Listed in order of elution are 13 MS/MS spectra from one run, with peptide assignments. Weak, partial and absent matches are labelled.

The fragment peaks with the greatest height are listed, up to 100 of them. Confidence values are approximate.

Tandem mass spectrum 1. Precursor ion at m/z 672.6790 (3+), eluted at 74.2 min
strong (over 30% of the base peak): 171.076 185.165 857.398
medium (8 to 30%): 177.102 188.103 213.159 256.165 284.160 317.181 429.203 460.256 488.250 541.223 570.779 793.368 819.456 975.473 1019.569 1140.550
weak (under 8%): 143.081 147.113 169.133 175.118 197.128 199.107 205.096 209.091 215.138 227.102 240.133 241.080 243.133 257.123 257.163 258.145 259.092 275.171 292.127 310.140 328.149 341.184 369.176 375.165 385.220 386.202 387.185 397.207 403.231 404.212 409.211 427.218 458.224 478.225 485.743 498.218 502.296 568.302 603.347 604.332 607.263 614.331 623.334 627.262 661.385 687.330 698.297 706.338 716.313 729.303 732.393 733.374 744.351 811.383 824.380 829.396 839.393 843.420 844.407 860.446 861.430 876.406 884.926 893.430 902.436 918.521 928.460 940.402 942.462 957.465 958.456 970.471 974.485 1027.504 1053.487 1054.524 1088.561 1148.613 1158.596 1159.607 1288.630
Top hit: VLEEEKEAINQ(+0.98)ETVQQK (toss-up, 50%); else VLEEEKEAIN(+0.98)QETVQQK (toss-up, 40%)
Same sequence; the site is what is uncertain.
Neutral mass: 2015.015 Da
Ions assigned (best match): 147.11: y1; 185.17: a2; 213.16: b2; 258.15: y2-17; 275.17: y2; 369.18: int EEK-18; 385.22: y3-18; 386.20: y3-17; 387.19: int EEK; 403.23: y3; 458.22: int EKEA; 502.30: y4; 603.35: y5; 732.39: y6; 829.40: y14-17(2+); 843.42: y7-18; 844.41: y7-17; 861.43: y7; 893.43: y15-18(2+); 902.44: y15(2+); 928.46: b8; 957.47: y8-18; 958.46: y8-17; 975.47: y8; 1088.56: y9; 1159.61: y10; 1288.63: y11

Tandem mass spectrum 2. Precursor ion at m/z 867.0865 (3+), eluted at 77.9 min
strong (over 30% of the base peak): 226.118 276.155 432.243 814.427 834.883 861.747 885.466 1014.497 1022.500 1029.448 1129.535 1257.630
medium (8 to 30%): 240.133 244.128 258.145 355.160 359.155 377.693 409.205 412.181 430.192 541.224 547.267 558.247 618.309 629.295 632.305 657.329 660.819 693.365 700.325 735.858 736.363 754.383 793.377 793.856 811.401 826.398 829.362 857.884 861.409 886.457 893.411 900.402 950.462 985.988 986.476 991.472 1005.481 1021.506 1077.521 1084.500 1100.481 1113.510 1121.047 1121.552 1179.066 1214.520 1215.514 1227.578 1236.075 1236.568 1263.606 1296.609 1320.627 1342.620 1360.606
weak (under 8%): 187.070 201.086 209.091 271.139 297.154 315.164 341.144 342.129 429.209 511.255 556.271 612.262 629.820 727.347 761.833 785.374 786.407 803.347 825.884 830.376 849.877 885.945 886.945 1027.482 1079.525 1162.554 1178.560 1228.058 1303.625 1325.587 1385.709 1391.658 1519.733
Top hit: none found
Neutral mass: 2598.238 Da

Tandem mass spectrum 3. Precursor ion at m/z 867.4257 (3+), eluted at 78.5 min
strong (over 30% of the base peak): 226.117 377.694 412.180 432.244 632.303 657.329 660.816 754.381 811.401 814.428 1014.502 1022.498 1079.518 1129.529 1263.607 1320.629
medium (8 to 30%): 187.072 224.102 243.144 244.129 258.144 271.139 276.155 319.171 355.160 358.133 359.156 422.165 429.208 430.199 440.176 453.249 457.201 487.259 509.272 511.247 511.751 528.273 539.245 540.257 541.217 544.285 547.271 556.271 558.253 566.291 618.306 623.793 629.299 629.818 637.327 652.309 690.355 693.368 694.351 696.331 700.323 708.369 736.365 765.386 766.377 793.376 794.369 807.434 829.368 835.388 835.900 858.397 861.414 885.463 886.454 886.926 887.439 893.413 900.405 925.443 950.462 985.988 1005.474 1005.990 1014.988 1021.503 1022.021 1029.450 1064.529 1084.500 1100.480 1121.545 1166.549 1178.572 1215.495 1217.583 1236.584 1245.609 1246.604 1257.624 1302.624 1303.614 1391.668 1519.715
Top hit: EALKLPT(+79.97)AVFEGPSFGYTEHAVR isolated at M+1 (long shot, 30%)
Neutral mass: 2599.255 Da (M+1 peak)
Ions assigned: 429.21: y7-18(2+); 540.26: y9(2+); 623.79: y11-17(2+); 632.30: y11(2+); 652.31: y12-17(2+); 660.82: y12(2+); 694.35: y6-18; 858.40: y7-17; 861.41: precursor-17(3+); 925.44: y17-98(2+); 1079.52: y9; 1166.55: y10; 1263.61: y11; 1302.62: y12-18; 1320.63: y12

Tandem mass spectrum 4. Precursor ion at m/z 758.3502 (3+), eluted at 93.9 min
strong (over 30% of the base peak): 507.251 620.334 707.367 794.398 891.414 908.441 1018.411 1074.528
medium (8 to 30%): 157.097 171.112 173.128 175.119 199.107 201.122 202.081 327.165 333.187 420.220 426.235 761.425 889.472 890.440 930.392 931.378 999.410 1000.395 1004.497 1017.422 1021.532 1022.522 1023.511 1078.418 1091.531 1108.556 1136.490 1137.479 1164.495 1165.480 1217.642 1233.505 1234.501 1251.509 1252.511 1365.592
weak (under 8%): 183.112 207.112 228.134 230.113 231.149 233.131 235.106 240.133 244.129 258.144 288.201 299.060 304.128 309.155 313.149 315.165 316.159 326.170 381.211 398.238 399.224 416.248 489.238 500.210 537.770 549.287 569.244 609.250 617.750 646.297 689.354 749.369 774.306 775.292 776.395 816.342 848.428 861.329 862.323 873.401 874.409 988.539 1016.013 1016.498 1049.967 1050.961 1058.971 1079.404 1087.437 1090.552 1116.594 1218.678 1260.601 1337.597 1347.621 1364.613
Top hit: GVSGDRDEN(+0.98)SFSLNSSLSSSAR (likely, 75%); else GVSGDRDENSFSLNSSLSSSAR isolated at M+1 (long shot, 10%)
Neutral mass: 2272.029 Da
Ions assigned (best match): 157.10: b2; 173.13: int SL-28; 175.12: y1; 183.11: int SL-18; 201.12: int SL; 202.08: int NS; 207.11: int SF-28; 228.13: int LN; 235.11: int SF; 244.13: b3; 315.17: int SLN; 316.16: y3-17; 333.19: y3; 420.22: y4; 489.24: y5-18; 507.25: y5; 617.75: b12-18(2+); 620.33: y6; 689.35: y7-18; 707.37: y7; 776.40: y8-18; 794.40: y8; 816.34: b8; 890.44: y9-18; 891.41: y9-17; 908.44: y9; 931.38: b9; 1000.40: b10-18; 1004.50: y10-17; 1018.41: b10; 1021.53: y10; 1049.97: b21(2+); 1058.97: y20(2+); 1090.55: y11-18; 1091.53: y11-17; 1108.56: y11; 1137.48: a11; 1165.48: b11; 1234.50: b12-18; 1252.51: b12; 1337.60: a13; 1365.59: b13

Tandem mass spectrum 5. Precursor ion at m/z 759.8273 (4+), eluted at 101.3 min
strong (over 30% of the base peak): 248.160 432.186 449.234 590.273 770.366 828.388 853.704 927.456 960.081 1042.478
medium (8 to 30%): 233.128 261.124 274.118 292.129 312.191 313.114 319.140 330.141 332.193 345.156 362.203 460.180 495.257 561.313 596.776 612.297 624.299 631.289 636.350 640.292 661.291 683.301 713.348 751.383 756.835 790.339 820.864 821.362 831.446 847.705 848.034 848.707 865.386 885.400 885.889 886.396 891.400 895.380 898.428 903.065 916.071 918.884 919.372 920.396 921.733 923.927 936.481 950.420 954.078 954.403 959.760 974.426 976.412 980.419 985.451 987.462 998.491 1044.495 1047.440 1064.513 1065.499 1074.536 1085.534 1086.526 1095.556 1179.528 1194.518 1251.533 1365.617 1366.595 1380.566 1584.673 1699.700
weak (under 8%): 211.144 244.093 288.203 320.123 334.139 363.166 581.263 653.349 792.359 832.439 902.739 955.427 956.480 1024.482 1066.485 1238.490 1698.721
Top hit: SANGFPYR(+0.98)EDEEGAFGEHGSQGTYSNTK (toss-up, 60%); else SAN(+0.98)GFPYREDEEGAFGEHGSQGTYSNTK (long shot, 30%)
Same sequence; the site is what is uncertain.
Neutral mass: 3035.280 Da
Ions assigned (best match): 248.16: y2; 313.11: b4-17; 319.14: int NGF; 330.14: b4; 334.14: int FGE; 362.20: y3; 449.23: y4; 460.18: b5-17; 581.26: y11-18(2+); 590.27: y11(2+); 612.30: y5; 683.30: y13(2+); 713.35: y6; 756.84: y14(2+); 770.37: y7; 792.36: y15(2+); 820.86: y16(2+); 821.36: y16(2+) M+1; 885.40: y17(2+); 898.43: y8; 903.07: y24(3+); 960.08: y26(3+); 985.45: y9; 1024.48: y10-18; 1042.48: y10; 1179.53: y11; 1365.62: y13

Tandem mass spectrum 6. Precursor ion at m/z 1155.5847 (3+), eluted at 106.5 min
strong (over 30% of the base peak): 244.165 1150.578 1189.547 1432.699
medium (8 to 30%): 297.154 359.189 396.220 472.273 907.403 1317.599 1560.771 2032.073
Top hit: VPAQESQDVSGSRPAAPLIGAPANPEDTHLVDPK isolated at M+1 (toss-up, 55%)
Neutral mass: 3463.732 Da (M+1 peak)
Ions assigned: 244.17: y2; 297.15: int PAQ; 359.19: y3; 396.22: b4; 1150.58: y10; 1432.70: y13; 1560.77: y15; 2032.07: b21

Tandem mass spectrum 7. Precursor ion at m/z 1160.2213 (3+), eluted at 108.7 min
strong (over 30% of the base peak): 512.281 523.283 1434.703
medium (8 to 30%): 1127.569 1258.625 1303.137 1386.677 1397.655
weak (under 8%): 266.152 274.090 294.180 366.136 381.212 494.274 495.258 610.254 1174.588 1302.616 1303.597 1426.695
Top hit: AKTQT(+79.97)PPASPAPQPTEERLPSSPVYEDAASFK isolated at M+1 (toss-up, 50%); else AKT(+79.97)QTPPASPAPQPTEERLPSSPVYEDAASFK isolated at M+1 (long shot, 35%)
Same sequence; the site is what is uncertain.
Taxon: Macaca mulatta; Neutral mass: 3477.642 Da (M+1 peak)
Ions assigned (best match): 294.18: y2; 381.21: y3; 512.28: b5-98; 523.28: y5; 610.25: b5; 1127.57: b22-98(2+); 1174.59: y21(2+); 1258.63: y23(2+); 1397.66: y13; 1434.70: y27(2+)

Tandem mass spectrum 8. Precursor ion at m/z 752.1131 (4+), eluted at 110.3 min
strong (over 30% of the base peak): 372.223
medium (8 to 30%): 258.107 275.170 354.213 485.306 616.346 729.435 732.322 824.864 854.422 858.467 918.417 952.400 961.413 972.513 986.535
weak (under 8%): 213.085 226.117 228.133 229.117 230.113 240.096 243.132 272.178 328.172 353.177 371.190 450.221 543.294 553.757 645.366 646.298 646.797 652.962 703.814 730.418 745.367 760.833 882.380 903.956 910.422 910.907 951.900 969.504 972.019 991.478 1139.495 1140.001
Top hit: GRGGPPGQFHDNAN(+0.98)GGQNGTVQEIMIPAGK (very likely, 95%); else GRGGPPGQFHDN(+0.98)ANGGQNGTVQEIMIPAGK (long shot, 5%)
Same sequence; the site is what is uncertain.
Elemental formula: C126H197N41O43S; Neutral mass: 3004.423 Da
Ions assigned (best match): 226.12: int PAG; 228.13: int VQ; 230.11: int QE-28; 240.10: int QE-18; 243.13: int EI; 258.11: int QE; 275.17: y3; 328.17: b4; 354.21: y4-18; 371.19: int QEI; 372.22: y4; 485.31: y5; 553.76: b11(2+); 616.35: y6; 646.30: b13(2+); 646.80: b13(2+) M+1; 703.81: b14(2+); 729.44: y7; 732.32: b15(2+); 760.83: b16(2+); 824.86: b17(2+); 854.42: b9; 858.47: y8; 952.40: b20-17(2+); 969.50: y9-17; 986.54: y9; 991.48: b10

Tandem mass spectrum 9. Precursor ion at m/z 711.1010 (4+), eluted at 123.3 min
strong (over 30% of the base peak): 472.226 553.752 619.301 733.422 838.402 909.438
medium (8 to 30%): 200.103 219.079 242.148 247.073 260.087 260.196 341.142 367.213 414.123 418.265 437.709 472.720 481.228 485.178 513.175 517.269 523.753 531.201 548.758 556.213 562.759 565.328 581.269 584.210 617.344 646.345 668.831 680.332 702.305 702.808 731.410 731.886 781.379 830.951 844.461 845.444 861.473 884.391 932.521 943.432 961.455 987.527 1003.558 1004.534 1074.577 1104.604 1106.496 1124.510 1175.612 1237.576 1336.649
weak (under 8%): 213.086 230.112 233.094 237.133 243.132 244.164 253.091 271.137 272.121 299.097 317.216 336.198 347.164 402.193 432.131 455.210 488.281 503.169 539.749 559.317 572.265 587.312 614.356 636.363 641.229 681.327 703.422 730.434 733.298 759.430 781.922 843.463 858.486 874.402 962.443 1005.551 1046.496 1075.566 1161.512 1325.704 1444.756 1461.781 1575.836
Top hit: HVVHASGDASYLVGDSGDAAAQPAFTGIK (likely, 75%)
Neutral mass: 2840.375 Da
Ions assigned: 200.10: int AQ; 237.13: b2; 260.09: int SGD; 260.20: y2; 271.14: int AAQ; 272.12: int VGD; 317.22: y3; 336.20: b3; 367.21: y7(2+); 402.19: b8(2+); 418.27: y4; 437.71: b9(2+); 472.23: b10-18(2+); 481.23: b10(2+); 553.75: b11-18(2+); 562.76: b11(2+); 565.33: y5; 587.31: int PAFTGI; 619.30: b12(2+); 636.36: y6; 668.83: b13(2+); 733.42: y7; 843.46: y8-18; 844.46: y8-17; 861.47: y8; 874.40: b9; 884.39: b18(2+); 932.52: y9; 943.43: b10-18; 961.46: b10; 1003.56: y10; 1074.58: y11; 1106.50: b11-18; 1124.51: b11; 1237.58: b12; 1336.65: b13

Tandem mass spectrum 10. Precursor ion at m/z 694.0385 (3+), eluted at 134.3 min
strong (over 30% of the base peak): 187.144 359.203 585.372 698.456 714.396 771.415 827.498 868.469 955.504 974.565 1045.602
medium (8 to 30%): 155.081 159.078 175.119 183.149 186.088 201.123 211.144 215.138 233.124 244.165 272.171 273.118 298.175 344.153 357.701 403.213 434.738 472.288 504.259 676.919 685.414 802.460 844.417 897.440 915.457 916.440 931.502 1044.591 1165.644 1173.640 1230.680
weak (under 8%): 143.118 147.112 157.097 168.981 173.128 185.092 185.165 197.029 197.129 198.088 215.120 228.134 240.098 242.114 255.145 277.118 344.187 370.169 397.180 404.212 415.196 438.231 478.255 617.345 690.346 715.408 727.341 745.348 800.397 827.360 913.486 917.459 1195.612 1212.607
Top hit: KDEW(+15.99)GLVAPISPGPLTPMR (toss-up, 55%)
Neutral mass: 2079.094 Da
Ions assigned: 175.12: y1; 242.11: int SPG; 298.18: int PIS; 357.70: y6(2+); 403.21: y3; 434.74: y8(2+); 478.26: y9(2+); 504.26: y4; 617.35: y5; 714.40: y6; 727.34: b6-18; 745.35: b6; 771.42: y7; 844.42: b7; 868.47: y8; 897.44: b8-18; 915.46: b8; 955.50: y9; 1165.64: y11; 1195.61: b11-17

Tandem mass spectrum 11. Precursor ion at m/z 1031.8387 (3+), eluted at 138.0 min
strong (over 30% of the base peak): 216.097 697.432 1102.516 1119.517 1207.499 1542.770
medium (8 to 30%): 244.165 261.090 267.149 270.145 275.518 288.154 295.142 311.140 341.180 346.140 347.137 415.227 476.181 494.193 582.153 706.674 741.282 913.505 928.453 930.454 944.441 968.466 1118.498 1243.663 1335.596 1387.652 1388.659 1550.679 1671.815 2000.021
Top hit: SQMEFSISALSIQEPSN(+0.98)GTTASEPRPLSK (very likely, 85%)
Elemental formula: C131H213N35O49S; Neutral mass: 3092.494 Da
Ions assigned: 216.10: b2; 270.15: int SIS-18; 288.15: int SIS; 347.14: b3; 476.18: b4; 697.43: y6; 913.51: y8; 1243.66: y12; 1542.77: y15; 1671.82: y16

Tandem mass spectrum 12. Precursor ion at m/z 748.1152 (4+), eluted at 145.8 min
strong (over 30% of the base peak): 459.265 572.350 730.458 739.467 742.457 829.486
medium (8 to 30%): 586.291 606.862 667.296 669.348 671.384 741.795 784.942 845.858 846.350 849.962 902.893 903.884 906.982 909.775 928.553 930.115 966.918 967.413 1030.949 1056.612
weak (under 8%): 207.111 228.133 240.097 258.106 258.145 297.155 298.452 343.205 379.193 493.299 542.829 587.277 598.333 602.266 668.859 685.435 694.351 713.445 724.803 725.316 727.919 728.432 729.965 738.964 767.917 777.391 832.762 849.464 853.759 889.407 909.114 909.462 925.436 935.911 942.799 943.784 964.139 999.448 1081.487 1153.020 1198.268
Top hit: RVTNDAREN(+0.98)EM(+15.99)DENLEQVSGIIGNLR (toss-up, 50%); else RVTN(+0.98)DARENEM(+15.99)DENLEQVSGIIGNLR (long shot, 35%)
Same sequence; the site is what is uncertain.
Neutral mass: 2988.432 Da
Ions assigned (best match): 228.13: int NL; 240.10: int EQ-18; 258.11: int EQ; 258.15: int SGI; 459.27: y4; 572.35: y5; 586.29: b5; 602.27: b15(3+); 667.30: b11(2+); 685.44: y6; 724.80: b12(2+); 742.46: y7; 829.49: y8; 846.35: b14(2+); 902.89: b15(2+); 925.44: b8-17; 928.55: y9; 967.41: b16(2+); 1056.61: y10; 1153.02: b20(2+)

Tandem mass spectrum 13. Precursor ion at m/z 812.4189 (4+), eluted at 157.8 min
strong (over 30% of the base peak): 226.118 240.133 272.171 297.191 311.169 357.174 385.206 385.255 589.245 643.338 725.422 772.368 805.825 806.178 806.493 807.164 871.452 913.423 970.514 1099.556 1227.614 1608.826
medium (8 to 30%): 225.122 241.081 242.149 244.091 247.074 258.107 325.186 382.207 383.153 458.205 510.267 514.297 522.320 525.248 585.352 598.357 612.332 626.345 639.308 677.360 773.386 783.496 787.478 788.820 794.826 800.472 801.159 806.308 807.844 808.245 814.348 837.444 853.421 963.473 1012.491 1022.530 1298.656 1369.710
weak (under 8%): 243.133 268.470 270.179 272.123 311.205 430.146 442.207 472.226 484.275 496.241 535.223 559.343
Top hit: IQDVGLVPMGGVMP(+15.99)GAVPAAAAQEVVEEEIPR isolated at M+1 (toss-up, 55%); else IQDVGLVPMGGVM(+15.99)PGAVPAAAAQEVVEEEIPR isolated at M+1 (long shot, 20%); else IQDVGLVPM(+15.99)GGVMPGAVPAAAAQEVVEEEIPR isolated at M+1 (long shot, 15%)
Same sequence; the site is what is uncertain.
Neutral mass: 3245.646 Da (M+1 peak)
Ions assigned (best match): 225.12: b2-17; 240.13: int PAA; 242.15: b2; 270.18: int VGL; 272.12: int DVG; 272.17: y2; 311.17: int PAAA; 325.19: int GAVP; 357.17: b3; 382.21: int PAAAA; 385.21: int DVGL; 385.26: y3; 442.21: int PMGGV; 496.24: b5-17; 510.27: int PAAAAQ; 514.30: y4; 598.36: a6; 626.35: b6; 643.34: y5; 725.42: b7; 871.45: y7; 970.51: y8; 1099.56: y9; 1227.61: y10; 1298.66: y11; 1369.71: y12; 1608.83: y15

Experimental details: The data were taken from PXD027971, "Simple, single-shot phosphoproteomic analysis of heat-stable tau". The study's record names Macaca mulatta and Rattus norvegicus. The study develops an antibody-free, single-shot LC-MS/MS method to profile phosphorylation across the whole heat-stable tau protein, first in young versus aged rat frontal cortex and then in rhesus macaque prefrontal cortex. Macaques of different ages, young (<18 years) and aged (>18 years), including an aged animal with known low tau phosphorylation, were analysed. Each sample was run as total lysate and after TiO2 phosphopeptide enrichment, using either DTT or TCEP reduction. The sample: material: dorsolateral prefrontal cortex; time: 15.5 years of age; age group: young; extract: heat-stable fraction, total lysate (unenriched). Proteolysis was carried out with trypsin. The peptides were measured on Q Exactive.